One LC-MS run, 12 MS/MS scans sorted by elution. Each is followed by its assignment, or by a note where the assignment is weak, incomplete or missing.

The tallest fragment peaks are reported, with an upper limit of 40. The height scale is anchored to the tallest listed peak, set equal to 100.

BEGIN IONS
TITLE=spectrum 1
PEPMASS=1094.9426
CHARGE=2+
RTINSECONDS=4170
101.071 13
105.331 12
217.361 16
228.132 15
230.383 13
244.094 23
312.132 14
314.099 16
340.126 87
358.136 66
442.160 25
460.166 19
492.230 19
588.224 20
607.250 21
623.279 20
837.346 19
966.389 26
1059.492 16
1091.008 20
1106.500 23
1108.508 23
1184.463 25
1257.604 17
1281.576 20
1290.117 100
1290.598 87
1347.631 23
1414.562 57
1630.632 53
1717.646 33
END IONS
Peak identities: y4 (492.230), y5 +D (607.250), y7 +TE (837.346), y8 +E (966.389), y10 +SM (1184.463), y12 +TE (1414.562), y14 +SE (1630.632), y15 +S (1717.646), b2 +EN (244.094), b3 +N (358.136), b3-H2O (340.126), int(NL) (228.132)
Peptide call: ENNLSSETESMETEDTEDK isolated at M+1 (prob. 0.99)
Modified residues: none
Elemental formula: C84H134N22O44S
Bond coverage: 10 of 18

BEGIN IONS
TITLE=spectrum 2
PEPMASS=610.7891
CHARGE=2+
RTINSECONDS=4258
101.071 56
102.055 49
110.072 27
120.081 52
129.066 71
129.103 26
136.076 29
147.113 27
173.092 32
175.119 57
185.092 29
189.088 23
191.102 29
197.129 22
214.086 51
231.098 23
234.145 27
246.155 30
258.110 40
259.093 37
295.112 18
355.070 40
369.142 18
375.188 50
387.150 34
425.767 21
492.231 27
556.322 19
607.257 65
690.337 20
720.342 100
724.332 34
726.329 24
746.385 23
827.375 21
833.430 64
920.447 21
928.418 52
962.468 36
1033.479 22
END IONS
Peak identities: y1 +K (147.113), y2 +S (234.145), y4 +EE (492.231), y5 +D (607.257), y6 +L (720.342), y7 +I (833.430), y8 +E (962.468), b2 +GA (129.066), b3 +E (258.110), b4 +E (387.150), y1-H2O (129.103), b4-H2O (369.142), a2 (101.071), imm. E (102.055)
Peptide call: GAEEILDEESK isolated at M+1 (prob. 0.99)
Modified residues: none
Elemental formula: C50H82N12O23
Bond coverage: 8 of 10

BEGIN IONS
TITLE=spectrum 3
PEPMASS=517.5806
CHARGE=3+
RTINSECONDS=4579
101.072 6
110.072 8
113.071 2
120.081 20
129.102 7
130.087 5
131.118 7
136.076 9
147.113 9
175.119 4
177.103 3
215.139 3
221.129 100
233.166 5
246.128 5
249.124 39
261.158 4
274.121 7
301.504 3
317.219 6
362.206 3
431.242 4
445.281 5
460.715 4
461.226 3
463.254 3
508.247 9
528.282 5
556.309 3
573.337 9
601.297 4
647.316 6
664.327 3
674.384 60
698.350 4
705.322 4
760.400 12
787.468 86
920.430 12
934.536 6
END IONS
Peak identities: y1 +K (147.113), y2 +N (261.158), y5 +PQD (601.297), y6 +P (698.350), b6 (705.322), y1-H2O (129.102), y1-NH3 (130.087), imm. Q (101.072), imm. H (110.072), imm. F (120.081)
Peptide call: GMEHLHFPPQDNK isolated at M+1 (prob. 0.85)
Modified residues: none
Elemental formula: C68H100N20O20S
Bond coverage: 5 of 12

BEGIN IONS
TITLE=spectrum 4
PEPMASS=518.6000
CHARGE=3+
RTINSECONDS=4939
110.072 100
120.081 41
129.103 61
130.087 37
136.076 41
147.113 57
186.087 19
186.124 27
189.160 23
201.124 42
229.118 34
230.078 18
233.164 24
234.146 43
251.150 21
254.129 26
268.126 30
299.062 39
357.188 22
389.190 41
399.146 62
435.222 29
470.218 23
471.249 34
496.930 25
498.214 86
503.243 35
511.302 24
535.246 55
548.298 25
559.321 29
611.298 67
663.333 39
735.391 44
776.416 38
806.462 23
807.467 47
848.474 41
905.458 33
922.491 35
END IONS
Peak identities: y1 +K (147.113), y2 +S (234.146), y4 +SN (435.222), y5 +I (548.298), y6 +D (663.333), y7 +L (776.416), y8 +E (905.458), b2 +HL (251.150), b4 +M(ox)H (535.246), b4²⁺ (268.126), b6²⁺ +LE (389.190), b8²⁺ +LD (503.243), y1-H2O (129.103), y1-NH3 (130.087), b4-CH4SO (471.249), prec-CH4SO³⁺ (496.930), imm. H (110.072)
Peptide call: HLM(ox)HLELDISNSK isolated at M+1 (prob. 0.99)
Modified residues: oxidation on M3
Elemental formula: C66H109N19O22S
Bond coverage: 9 of 12

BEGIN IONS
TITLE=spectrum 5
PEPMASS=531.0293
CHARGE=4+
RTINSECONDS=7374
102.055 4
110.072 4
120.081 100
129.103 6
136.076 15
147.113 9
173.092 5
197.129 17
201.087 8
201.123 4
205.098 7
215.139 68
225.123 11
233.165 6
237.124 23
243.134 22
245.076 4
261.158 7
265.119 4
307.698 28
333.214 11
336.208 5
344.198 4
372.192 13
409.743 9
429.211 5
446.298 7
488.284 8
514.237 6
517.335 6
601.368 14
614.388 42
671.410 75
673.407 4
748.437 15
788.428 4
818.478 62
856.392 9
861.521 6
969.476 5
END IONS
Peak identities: y1 +K (147.113), y4 +SLV (446.298), y5 +A (517.335), y6 +P (614.388), y6²⁺ (307.698), y7 +G (671.410), y7²⁺ (336.208), b2 +FI (261.158), y1-H2O (129.103), y4-NH3²⁺ (215.139), a2 (233.165), int(IS) (201.123), imm. F (120.081)
Peptide call: FISGC(cam)ADIIAGAIC(cam)GPASLVK isolated at M+1 (prob. 0.30) or LWM(ox)EALDGKEALFINLNK (prob. 0.15)
More than one sequence is compatible with the scan.

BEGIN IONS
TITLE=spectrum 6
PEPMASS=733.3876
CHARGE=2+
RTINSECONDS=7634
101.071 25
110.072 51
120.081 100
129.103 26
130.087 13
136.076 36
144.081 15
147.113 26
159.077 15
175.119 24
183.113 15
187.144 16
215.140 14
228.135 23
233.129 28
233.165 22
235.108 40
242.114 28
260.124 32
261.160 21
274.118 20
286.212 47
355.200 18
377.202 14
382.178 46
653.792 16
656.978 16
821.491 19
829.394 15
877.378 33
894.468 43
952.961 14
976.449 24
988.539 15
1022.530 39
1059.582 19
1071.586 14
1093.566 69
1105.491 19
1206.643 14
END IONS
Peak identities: y1 +R (175.119), y7 (894.468), y8 +Q (1022.530), y9 +A (1093.566), y10 +I (1206.643), b2 +SA (159.077), b3 +T (260.124), b3-H2O (242.114), b4-H2O (355.200), imm. Q (101.071)
Peptide call: SATIAQSEW(kyn)SILR (prob. 0.80)

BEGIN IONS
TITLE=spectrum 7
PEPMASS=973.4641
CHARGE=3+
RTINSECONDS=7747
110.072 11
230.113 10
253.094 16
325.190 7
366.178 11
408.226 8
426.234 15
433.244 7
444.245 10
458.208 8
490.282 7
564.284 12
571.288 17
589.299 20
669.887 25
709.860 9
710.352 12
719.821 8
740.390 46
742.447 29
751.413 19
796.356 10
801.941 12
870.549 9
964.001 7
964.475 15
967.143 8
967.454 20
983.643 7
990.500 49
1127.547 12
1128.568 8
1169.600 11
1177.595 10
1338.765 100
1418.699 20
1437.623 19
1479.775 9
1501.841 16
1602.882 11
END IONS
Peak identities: y9 (990.500), y10²⁺ +H (564.284), y14 (1479.775), y14²⁺ (740.390), b2 +DH (253.094), b3 +L (366.178), b7 (710.352), b13 (1437.623), b15²⁺ +PG (796.356), int(PGVVH) (490.282), imm. H (110.072)
Peptide call: DHLTAATHWASMDPGVVHPELNGAAYR isolated at M+2 (prob. 0.90)
Modified residues: none
Elemental formula: C128H190N38O39S
Bond coverage: 7 of 26

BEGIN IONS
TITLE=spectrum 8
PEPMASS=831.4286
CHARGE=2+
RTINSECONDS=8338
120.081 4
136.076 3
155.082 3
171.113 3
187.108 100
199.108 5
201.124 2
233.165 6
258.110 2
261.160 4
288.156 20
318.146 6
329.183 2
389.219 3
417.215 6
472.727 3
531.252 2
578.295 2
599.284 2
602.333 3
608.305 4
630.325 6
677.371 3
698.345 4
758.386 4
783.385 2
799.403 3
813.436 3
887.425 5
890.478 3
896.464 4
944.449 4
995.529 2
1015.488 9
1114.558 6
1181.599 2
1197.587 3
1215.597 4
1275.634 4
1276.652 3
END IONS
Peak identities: y2 +PA (187.108), y3 +T (288.156), b2 +FL (261.160), b5 +PGY (578.295), b6 +V (677.371), b9 +GGV (890.478), b13 (1275.634), a2 (233.165), int(PG) (155.082), int(AV) (171.113), int(TP) (199.108), int(VT) (201.124), int(QE) (258.110), int(PGY) (318.146), int(GAVT) (329.183), int(PGYV) (417.215), imm. F (120.081), imm. Y (136.076)
Peptide call: FLPGYVGGVQEGAVTPA (prob. 0.90)
Modified residues: none
Elemental formula: C77H116N18O23
Bond coverage: 7 of 16
Cleavage: one end was not made by the enzyme

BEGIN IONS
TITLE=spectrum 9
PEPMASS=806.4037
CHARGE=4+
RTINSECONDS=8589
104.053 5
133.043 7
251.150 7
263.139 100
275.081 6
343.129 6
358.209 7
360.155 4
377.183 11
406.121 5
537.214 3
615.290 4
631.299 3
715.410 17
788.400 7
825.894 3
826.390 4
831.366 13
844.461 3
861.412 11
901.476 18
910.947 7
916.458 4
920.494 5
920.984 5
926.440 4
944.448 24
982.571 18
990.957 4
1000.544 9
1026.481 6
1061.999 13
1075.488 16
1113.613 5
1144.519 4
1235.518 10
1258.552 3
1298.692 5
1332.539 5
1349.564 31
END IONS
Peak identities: y7 (715.410), y7²⁺ (358.209), y8 +E (844.461), y9 +G (901.476), y10 +V (1000.544), b15²⁺ (825.894), b16²⁺ +A (861.412), b17²⁺ +V (910.947), b18²⁺ +C(cam) (990.957), b19²⁺ +A (1026.481), b20²⁺ +A (1061.999), imm. C(cam) (133.043), b15²⁺ isotope (826.390)
Peptide call: IITVEDHYHEGGIGEAVC(cam)AAVVGEPGVTVSR isolated at M+1 (prob. 0.90)
Modified residues: carbamidomethylation on C18
Elemental formula: C139H221N39O47S
Bond coverage: 10 of 30

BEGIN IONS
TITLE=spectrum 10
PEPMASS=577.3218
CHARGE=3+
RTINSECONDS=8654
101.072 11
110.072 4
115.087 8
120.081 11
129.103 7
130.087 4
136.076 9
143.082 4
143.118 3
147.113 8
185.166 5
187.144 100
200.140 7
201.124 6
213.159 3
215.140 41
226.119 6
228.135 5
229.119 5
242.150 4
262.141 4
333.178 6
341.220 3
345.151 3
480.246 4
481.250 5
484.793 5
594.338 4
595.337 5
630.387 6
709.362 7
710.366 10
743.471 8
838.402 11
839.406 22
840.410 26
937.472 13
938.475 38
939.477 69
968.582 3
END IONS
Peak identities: y1 +K (147.113), y5 (630.387), y6 +L (743.471), y8 +PQ (968.582), y8²⁺ (484.793), b2 +AA (143.082), y1-H2O (129.103), y1-NH3 (130.087), a2 (115.087), imm. Q (101.072), imm. Y (136.076)
Peptide call: AALQYTNPQLLEQLK (prob. 0.85)
Modified residues: none
Elemental formula: C78H128N20O24
Bond coverage: 5 of 14
Cleavage: one end was not made by the enzyme

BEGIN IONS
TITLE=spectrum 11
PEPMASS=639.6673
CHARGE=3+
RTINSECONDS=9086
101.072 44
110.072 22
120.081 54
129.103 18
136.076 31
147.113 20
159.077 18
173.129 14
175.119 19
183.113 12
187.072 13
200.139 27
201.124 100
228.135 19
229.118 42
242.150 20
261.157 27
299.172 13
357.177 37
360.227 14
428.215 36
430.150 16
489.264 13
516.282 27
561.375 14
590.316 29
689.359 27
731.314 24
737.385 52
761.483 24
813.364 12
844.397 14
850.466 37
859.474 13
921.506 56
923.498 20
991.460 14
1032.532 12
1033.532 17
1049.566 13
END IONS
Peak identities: y1 +K (147.113), y7 (761.483), b2 +DA (187.072), y1-H2O (129.103), a2 (159.077), imm. Q (101.072), imm. H (110.072)
Peptide call: DALM(ox)HQLNSESLTSLLK isolated at M+1 (prob. 0.40)

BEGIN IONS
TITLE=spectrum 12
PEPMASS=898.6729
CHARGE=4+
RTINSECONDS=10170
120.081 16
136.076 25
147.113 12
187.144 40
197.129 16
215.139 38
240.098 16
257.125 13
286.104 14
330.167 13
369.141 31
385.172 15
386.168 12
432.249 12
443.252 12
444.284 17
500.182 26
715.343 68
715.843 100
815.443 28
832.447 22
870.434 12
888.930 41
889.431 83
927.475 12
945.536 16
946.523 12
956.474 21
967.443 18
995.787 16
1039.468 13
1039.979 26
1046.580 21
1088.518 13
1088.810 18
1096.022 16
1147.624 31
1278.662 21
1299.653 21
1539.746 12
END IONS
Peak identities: y1 +K (147.113), y4 +PSL (444.284), y8 (956.474), y11 +TEI (1299.653), y15²⁺ (870.434), y27³⁺ (995.787), b2 +IT (215.139), b4 +LD (443.252), b2-H2O (197.129), a2 (187.144), int(TLD) (330.167), imm. F (120.081), imm. Y (136.076)
Peptide call: ITLDYSSYGDAQVHEGDFGHVTEIYDFSPSLK isolated at M+1 (prob. 0.90)
Modified residues: none
Elemental formula: C162H232N38O55
Bond coverage: 8 of 31

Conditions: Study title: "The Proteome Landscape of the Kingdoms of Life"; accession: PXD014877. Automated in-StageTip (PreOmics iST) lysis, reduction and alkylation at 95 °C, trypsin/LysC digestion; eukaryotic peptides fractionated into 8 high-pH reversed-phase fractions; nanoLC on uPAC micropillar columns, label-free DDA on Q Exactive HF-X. Experimental condition: organism: Gallus gallus; fraction: high-pH fraction 7. Digestion was done with trypsin. Fragmentation method: HCD.